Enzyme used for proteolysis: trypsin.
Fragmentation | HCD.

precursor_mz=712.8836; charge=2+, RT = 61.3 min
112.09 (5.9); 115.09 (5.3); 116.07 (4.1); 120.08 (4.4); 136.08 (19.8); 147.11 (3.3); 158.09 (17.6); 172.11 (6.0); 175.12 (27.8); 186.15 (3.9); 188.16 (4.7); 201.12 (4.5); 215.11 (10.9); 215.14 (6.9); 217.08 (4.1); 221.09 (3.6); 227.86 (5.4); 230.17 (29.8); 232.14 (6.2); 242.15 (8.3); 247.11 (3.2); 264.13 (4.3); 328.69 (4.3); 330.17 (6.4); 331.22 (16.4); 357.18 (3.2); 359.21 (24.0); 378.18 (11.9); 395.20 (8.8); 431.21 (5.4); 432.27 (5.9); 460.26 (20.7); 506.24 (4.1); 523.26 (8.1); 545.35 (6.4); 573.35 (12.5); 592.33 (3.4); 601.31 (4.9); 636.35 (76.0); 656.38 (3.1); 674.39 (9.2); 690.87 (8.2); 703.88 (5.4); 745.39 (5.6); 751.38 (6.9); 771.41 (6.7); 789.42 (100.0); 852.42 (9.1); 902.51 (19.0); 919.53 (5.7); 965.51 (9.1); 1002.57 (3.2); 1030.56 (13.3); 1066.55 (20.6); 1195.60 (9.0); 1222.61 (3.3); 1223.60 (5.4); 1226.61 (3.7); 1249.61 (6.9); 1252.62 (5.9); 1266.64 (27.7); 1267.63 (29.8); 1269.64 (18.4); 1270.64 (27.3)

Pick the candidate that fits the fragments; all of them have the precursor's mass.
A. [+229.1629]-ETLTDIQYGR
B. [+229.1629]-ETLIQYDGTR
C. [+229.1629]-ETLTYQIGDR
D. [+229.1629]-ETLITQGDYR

Answer: A

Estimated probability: 99%
Identified fragments: R-NH3 immonium (112.09); Y immonium (136.08); y1-NH3+ (158.09); y1+ (175.12); y2-NH3+ (215.11); int. TL (215.14); int. TD (217.08); int. YG (221.09); cleaved tag (230.17); y2+ (232.14); int. IQ (242.15); int. LTD (330.17); a1+ (331.22); int. DIQ (357.18); b1+ (359.21); y3-NH3+ (378.18); y3+ (395.20); int. TLTD (431.21); a2+ (432.27); b2+ (460.26); y4-NH3+ (506.24); y4+ (523.26); a3+ (545.35); b3+ (573.35); y5+ (636.35); b4-H2O+ (656.38); b4+ (674.39); p-H2O++ (703.88); y6+ (751.38); b5-H2O+ (771.41); b5+ (789.42); y7+ (852.42); b6+ (902.51); y8+ (965.51); a7+ (1002.57); b7+ (1030.56); y9+ (1066.55)